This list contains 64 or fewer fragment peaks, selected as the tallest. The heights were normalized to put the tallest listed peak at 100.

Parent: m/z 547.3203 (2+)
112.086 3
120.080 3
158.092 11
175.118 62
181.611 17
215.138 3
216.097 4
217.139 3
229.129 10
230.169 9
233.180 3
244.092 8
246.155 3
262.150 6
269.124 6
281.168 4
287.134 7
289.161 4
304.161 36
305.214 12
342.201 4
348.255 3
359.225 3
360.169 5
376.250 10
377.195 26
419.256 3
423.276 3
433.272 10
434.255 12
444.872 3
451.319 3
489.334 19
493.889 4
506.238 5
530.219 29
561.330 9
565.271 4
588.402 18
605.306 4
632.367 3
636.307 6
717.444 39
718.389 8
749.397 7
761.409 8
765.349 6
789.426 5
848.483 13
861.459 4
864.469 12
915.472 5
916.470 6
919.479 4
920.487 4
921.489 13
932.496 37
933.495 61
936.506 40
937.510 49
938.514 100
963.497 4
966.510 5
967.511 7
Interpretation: [TMTpro]-ALVEMAR 0.99
Molecular formula: C41[13C]7H85N11[15N]2O13S; Precursor error: -2.3 ppm; Explained intensity: 31%; Cleavages seen: 6 of 6; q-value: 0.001; Source protein: Interferon regulatory factor 3 (IRF3, Q14653); Organism: Homo sapiens; Measured neutral mass: 1092.626 Da; Residues whose order the peaks leave open: none
Marked peaks: 112.086 imm R-NH3, 158.092 y1-NH3, 175.118 y1, 229.129 y2-NH3, 246.155 y2, 305.214 intact tag, 342.201 internal-LVE, 348.255 a1, 360.169 y3-NH3, 376.250 b1, 377.195 y3, 489.334 b2, 506.238 y4, 588.402 b3, 605.306 y5, 717.444 b4, 718.389 y6, 848.483 b5
Probable co-eluting peptide: [TMTpro]-QQAELEAFENR (3+), giving 289.161 y2, 561.330 b2, 565.271 y4, 632.367 b3, 636.307 y5, 761.409 b4, 765.349 y6

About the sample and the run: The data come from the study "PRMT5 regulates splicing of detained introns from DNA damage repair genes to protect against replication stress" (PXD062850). The sample derives from Homo sapiens. Experimental condition: material: Merkel cell carcinoma cells. Peptides were generated by digestion with trypsin. Run on Orbitrap Eclipse, fragmented with HCD.